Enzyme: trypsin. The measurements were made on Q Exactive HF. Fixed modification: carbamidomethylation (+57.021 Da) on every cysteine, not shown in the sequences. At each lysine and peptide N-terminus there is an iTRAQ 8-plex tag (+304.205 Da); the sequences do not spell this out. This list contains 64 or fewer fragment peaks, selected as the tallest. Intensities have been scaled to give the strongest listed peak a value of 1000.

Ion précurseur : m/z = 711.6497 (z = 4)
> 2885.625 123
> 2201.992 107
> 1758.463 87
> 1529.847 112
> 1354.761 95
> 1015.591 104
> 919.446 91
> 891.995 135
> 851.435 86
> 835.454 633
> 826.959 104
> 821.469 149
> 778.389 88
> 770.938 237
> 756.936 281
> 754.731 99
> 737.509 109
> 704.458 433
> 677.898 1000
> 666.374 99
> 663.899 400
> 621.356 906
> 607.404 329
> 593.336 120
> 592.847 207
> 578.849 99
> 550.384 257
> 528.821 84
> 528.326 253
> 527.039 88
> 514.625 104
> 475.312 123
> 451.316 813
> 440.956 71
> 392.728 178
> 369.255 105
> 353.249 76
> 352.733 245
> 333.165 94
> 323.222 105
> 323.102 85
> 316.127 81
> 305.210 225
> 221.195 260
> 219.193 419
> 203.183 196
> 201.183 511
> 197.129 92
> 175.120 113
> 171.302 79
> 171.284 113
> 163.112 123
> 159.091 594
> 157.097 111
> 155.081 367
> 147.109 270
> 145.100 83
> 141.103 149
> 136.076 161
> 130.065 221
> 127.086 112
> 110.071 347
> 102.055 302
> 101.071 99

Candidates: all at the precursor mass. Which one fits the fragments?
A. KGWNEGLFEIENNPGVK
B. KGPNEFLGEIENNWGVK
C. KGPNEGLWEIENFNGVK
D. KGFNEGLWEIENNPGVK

Best fit: D
Series b and y, matched ions: 10 for A, 5 for B, 6 for C and 14 for D.

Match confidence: firm, 99%
Labelled peaks:
y1 +K	451.316
y2 +V	550.384
y3 +G	607.404
y4 +P	704.458
y4^2	352.733
b1 +K	737.509
b1^2	369.255
b4^2 +GFN	528.326
b5^2 +E	592.847
b6^2 +G	621.356
b7^2 +L	677.898
b8^2 +W	770.938
b9^2 +E	835.454
b10^2 +I	891.995
int(PG-CO)	127.086
int(PG)	155.081
int(GV)	157.097
int(WE)	316.127
imm E	102.055
imm W	159.091
cleaved tag	305.210